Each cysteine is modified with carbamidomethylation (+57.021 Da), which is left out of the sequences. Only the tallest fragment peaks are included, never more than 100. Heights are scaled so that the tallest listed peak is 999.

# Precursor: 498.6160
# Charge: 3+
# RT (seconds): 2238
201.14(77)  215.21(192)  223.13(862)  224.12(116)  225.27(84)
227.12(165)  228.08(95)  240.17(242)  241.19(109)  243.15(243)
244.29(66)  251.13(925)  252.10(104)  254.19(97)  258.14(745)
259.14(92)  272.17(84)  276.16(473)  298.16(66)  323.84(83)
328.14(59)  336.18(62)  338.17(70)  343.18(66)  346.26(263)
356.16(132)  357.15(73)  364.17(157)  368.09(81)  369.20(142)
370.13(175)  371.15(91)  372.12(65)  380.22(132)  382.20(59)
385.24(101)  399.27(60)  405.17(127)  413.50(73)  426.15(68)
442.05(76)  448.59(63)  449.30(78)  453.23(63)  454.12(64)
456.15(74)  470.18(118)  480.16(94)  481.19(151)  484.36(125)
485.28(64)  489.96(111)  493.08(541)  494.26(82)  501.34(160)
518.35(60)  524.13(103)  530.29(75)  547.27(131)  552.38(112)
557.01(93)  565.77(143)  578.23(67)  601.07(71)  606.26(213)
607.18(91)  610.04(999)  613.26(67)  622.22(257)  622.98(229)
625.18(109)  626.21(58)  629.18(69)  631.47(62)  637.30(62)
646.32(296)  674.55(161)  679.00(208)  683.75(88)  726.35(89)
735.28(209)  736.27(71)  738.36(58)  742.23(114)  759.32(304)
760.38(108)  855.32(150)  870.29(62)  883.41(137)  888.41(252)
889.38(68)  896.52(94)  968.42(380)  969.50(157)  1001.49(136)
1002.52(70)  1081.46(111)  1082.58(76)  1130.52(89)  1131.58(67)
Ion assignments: 276.16 -> y2+ +EK, 547.27 -> y4+ +RD, 646.32 -> y5+ +V, 323.84 -> y5++, 759.32 -> y6+ +L, 380.22 -> y6++, 888.41 -> y7+ +E, 1001.49 -> y8+ +L, 501.34 -> y8++, 1130.52 -> y9+ +E, 565.77 -> y9++, 622.22 -> y10++ +L, 679.00 -> y11++ +L, 251.13 -> b2+ +HL, 364.17 -> b3+ +L, 606.26 -> b5+ +EL, 735.28 -> b6+ +E, 368.09 -> b6++, 552.38 -> b9++ +LVR, 610.04 -> b10++ +D, 674.55 -> b11++ +E, 258.14 -> y2-H2O+, 530.29 -> y4-NH3+, 223.13 -> a2+, 336.18 -> a3+, 607.18 -> b5+ M+1, 736.27 -> b6+ M+1, 760.38 -> y6+ M+1, 889.38 -> y7+ M+1, 1002.52 -> y8+ M+1, 1131.58 -> y9+ M+1
Best candidate: HLLELELVRDEK
Conf.: near certain
Mods: none
Elemental formula: C66H112N18O21
Precursor mass error: +0.8 ppm
Share of listed intensity explained: 50%
Taxon: Bacillus subtilis
Residues whose order the peaks leave open: none

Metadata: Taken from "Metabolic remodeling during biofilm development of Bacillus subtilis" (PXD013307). The sample comes from Bacillus subtilis subsp. subtilis NCIB 3610 = ATCC 6051 = DSM 10. Sample details: strain: NCIB 3610; material: pellicle biofilm cells; time: 28 h. The digest was prepared with trypsin. Fragmentation mode: HCD. Fragment tolerance: 0.5 m/z.